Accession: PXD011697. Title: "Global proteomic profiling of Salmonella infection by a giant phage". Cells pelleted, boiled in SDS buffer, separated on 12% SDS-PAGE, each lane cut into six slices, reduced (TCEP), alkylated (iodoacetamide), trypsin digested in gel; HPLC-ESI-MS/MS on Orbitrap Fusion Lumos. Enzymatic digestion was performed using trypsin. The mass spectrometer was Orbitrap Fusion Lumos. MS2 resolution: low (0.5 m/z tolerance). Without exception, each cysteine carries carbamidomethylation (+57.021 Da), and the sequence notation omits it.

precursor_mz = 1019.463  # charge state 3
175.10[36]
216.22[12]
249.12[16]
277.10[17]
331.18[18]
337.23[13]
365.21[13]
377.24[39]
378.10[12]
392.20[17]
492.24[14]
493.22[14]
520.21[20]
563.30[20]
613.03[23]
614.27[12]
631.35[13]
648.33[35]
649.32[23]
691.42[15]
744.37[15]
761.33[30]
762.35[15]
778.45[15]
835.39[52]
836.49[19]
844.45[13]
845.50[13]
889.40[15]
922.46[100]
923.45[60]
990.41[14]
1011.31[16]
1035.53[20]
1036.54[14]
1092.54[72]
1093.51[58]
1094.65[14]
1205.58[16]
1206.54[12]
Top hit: M(ox)EDQQLQTLGEVM(ox)TNTLGISGSQADSDR
P(correct): 0.99
Alternatives: none
Modifications: oxidation on M1 and oxidation on M13
Formula: C121H202N36O52S2
Explained intensity: 76%
Cleavages seen: 17 of 27
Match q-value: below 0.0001
Explained peaks: y1+ (175.10), a2+ (249.12), b2+ (277.10), y3+ (377.24), y3+ M+1 (378.10), b3+ (392.20), y4+ (492.24), b4+ (520.21), y5+ (563.30), b5-NH3+ (631.35), b5+ (648.33), y6+ (691.42), b6-NH3+ (744.37), y7+ (778.45), y8+ (835.39), y8+ M+1 (836.49), b7+ (889.40), y9+ (922.46), y9+ M+1 (923.45), b8+ (990.41), y10+ (1035.53), y10+ M+1 (1036.54), y11+ (1092.54), y11+ M+1 (1093.51), y12+ (1205.58), y12+ M+1 (1206.54)